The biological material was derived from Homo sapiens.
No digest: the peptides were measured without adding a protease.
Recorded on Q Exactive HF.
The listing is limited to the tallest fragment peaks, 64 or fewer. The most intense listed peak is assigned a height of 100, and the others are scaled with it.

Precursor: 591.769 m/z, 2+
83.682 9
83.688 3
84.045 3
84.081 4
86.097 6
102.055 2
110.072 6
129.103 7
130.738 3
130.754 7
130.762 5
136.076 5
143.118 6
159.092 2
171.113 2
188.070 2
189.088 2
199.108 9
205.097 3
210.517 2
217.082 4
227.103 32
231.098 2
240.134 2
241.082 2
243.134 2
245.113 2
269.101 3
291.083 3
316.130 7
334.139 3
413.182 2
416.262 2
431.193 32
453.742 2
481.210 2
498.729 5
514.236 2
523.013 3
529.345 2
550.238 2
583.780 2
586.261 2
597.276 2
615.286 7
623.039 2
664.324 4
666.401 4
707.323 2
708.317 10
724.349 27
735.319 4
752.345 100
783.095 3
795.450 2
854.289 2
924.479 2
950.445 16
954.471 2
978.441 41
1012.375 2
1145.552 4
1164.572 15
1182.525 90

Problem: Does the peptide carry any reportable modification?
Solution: No modifications to list.

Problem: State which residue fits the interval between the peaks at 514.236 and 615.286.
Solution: A gap of 101.050 fits threonine (T), residue mass 101.048.

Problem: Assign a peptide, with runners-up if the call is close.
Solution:
1. RENNTHPEW: 99%

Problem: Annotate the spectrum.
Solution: 752.345 b6 | 1182.525 precursor | 978.441 b8 | 431.193 y3 | 724.349 a6 | 950.445 a8 | 316.130 y2-H2O | 615.286 b5 | 110.072 Imm-H | 735.319 b6-NH3 | 334.139 y2 | 205.097 y1 | 84.045 Imm-E-H2O | 413.182 y3-H2O | 597.276 b5-H2O | 102.055 Imm-E | 159.092 Imm-W | 550.238 y4-H2O | 481.210 b8-NH3++ | 514.236 b4

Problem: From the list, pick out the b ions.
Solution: b4, b5, b6 and b8.